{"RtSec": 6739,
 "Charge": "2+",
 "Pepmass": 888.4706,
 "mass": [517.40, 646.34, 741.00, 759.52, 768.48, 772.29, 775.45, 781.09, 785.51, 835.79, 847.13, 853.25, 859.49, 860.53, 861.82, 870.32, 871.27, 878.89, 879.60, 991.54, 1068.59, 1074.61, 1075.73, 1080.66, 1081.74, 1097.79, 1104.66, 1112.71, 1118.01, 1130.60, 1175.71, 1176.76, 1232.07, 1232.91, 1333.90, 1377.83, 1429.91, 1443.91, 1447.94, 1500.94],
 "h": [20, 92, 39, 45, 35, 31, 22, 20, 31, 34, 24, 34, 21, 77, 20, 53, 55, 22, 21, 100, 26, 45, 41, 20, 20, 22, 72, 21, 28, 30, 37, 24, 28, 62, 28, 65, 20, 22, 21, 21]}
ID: TNINTQLMTIEAAVTR
Reliability: 99%
Other possibilities: n/a
Formula: C74H130N22O26S
Explained intensity: 48%
Bond coverage: 11 of 15
Protein match: Alpha-galactosidase (melA, O34645)
Location: 374-389
Protein's organism: Bacillus subtilis
Neutral mass: 1774.927 Da
Stretches of unproven order: T1-N2, A12-V14, T15-R16
Peak labels: y5 517.40, y6 646.34, y7 759.52, b7-NH3 768.48, y14++ 781.09, b7 785.51, y8 860.53, precursor-H2O++ 879.60, y9 991.54, y10 1104.66, b10-H2O 1112.71, b10 1130.60, y11 1232.91, y12 1333.90, y13 1447.94, b14 1500.94

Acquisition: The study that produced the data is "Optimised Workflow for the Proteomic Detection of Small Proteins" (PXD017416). The sample is from Bacillus subtilis subsp. subtilis str. 168. Recorded for this sample: strain: 168 trp+; material: cells; extract: trypsin digest; method: LTQ Orbitrap Elite, CID. The proteins were cleaved with trypsin. Frag. method: CID. Expect fragment mass errors of up to 0.5 m/z.